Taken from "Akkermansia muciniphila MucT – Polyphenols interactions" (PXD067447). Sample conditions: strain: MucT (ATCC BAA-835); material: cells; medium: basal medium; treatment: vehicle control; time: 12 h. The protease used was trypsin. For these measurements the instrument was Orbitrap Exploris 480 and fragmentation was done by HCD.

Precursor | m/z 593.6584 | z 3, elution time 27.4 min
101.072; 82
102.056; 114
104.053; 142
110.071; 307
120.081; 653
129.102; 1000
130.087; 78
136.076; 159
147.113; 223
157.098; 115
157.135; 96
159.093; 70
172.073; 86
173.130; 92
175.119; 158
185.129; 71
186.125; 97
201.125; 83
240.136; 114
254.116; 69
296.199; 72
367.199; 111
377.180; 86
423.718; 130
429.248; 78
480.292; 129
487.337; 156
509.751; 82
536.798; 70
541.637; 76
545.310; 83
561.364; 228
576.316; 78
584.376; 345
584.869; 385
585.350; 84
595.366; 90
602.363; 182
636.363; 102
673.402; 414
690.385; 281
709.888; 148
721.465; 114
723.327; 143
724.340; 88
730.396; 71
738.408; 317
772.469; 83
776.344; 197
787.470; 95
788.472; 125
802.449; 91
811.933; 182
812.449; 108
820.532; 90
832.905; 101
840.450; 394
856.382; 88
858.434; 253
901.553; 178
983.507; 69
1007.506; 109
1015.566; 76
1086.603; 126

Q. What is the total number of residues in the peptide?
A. 17 residues.

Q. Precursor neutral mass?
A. 1777.953 Da, calculated as (m/z − 1.00728) × 3.

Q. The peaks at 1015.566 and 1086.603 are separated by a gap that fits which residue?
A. The interval measures 71.037 and matches alanine (A), residue mass 71.037.

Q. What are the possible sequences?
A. VGFGFGKANEVADAIRK
Confidence in the match: 0.99

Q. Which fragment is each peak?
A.
102.056  imm. E
120.081  imm. F
129.102  a2
130.087  y1-NH3
147.113  y1
157.098  b2
157.135  internal AI-CO
185.129  internal AI
186.125  internal GK
487.337  y4
602.363  y5
636.363  y12^2+
673.402  y6
709.888  y13^2+
738.408  y14^2+
772.469  y7
811.933  y15^2+
840.450  y16^2+
1007.506  b10
1015.566  y9
1086.603  y10

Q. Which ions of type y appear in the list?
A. y1, y4, y5, y6, y7, y9, y10, y12, y13, y14, y15 and y16.

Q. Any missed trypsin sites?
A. 2 skipped, after K7 and R16.